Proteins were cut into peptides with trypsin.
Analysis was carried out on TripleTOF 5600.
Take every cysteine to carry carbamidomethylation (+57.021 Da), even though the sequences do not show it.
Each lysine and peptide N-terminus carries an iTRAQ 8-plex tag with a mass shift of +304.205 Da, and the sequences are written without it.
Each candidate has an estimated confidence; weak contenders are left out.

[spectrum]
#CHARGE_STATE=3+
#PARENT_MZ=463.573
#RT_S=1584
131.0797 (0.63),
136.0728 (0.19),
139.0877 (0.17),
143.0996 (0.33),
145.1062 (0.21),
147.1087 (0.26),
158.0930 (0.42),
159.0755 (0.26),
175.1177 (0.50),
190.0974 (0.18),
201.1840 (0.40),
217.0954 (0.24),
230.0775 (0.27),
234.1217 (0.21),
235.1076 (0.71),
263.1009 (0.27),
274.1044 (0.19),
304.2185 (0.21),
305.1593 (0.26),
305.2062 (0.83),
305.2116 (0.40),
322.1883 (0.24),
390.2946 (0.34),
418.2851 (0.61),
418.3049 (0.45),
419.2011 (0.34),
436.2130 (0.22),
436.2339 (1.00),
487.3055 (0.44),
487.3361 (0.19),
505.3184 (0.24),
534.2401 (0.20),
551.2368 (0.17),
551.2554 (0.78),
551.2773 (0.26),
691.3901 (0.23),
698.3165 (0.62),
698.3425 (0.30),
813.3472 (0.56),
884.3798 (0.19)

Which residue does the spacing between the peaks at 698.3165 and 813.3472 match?
It works out to 115.0307, which fits aspartate (D) (residue mass 115.0269).

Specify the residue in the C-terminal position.
Arginine (R)

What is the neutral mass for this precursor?
The value is 1387.697 Da, the product of (m/z − 1.00728) and 3.

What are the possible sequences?
#1 ISADFDNFR, high, 99%

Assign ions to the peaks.
int. SA-28 (131.0797) | y1-17 (158.0930) | int. SA (159.0755) | y1 (175.1177) | int. DN (230.0775) | int. DF-28 (235.1076) | int. DF (263.1009) | int. SAD (274.1044) | y2-17 (305.1593) | intact tag (305.2116) | y2 (322.1883) | a1 (390.2946) | b1 (418.3049) | y3-17 (419.2011) | y3 (436.2339) | y4-17 (534.2401) | y4 (551.2554) | b4 (691.3901) | y5 (698.3165) | y6 (813.3472) | y7 (884.3798)

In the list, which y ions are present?
y1, y2, y3, y4, y5, y6 and y7.